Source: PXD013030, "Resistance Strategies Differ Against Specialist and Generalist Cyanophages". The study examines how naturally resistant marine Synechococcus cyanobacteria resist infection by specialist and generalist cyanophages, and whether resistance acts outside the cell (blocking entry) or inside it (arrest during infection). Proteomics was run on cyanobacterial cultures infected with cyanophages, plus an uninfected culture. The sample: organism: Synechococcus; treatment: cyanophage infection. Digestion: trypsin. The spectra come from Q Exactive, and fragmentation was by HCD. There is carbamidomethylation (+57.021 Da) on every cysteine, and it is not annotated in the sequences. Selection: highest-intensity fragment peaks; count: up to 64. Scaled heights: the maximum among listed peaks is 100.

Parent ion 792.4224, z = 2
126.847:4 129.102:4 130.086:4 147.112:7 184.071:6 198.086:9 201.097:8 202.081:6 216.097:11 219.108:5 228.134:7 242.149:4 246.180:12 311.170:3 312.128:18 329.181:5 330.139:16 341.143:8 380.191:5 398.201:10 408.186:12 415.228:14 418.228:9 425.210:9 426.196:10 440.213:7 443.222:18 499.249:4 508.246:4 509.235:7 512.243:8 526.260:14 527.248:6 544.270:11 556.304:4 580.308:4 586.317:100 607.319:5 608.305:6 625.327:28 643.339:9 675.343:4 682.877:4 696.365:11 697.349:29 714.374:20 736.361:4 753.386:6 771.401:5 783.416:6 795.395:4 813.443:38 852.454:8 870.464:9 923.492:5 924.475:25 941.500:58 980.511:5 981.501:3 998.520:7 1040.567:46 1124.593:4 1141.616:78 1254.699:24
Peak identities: 147.112: y(1); 246.180: y(2); 418.228: y(4); 586.317: y(6); 714.374: y(7); 813.443: y(8); 941.500: y(9); 1040.567: y(10); 1141.616: y(11); 1254.699: y(12); 202.081: b(3); 330.139: b(4); 443.222: b(5); 544.270: b(6); 643.339: b(7); 771.401: b(8); 870.464: b(9); 998.520: b(10); 129.102: y(1)-H2O; 130.086: y(1)-NH3; 696.365: y(7)-H2O; 697.349: y(7)-NH3; 923.492: y(9)-H2O; 924.475: y(9)-NH3; 1124.593: y(11)-NH3; 682.877: y(13)-H2O 2+; 184.071: b(3)-H2O; 312.128: b(4)-H2O; 425.210: b(5)-H2O; 426.196: b(5)-NH3; 526.260: b(6)-H2O; 527.248: b(6)-NH3; 625.327: b(7)-H2O; 753.386: b(8)-H2O; 852.454: b(9)-H2O; 980.511: b(10)-H2O; 981.501: b(10)-NH3; 415.228: a(5); 783.416: precursor-H2O 2+; 198.086: internal SQ-H2O; 216.097: internal SQ; 228.134: internal VQ; 242.149: internal QL; 311.170: internal SQL-H2O; 329.181: internal SQL; 341.143: internal PAGD; 440.213: internal PAGDV
Proposed sequence: GGSQLTVQVQPAGDVK
Match confidence: very strong
Alternatives: n/a
Monoisotopic mass: 1582.8315 Da
Precursor mass error: -0.8 ppm
Matched intensity: 88%
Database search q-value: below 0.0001
Order not fixed by the main ion series: G1-S3, P11-A12, G13-D14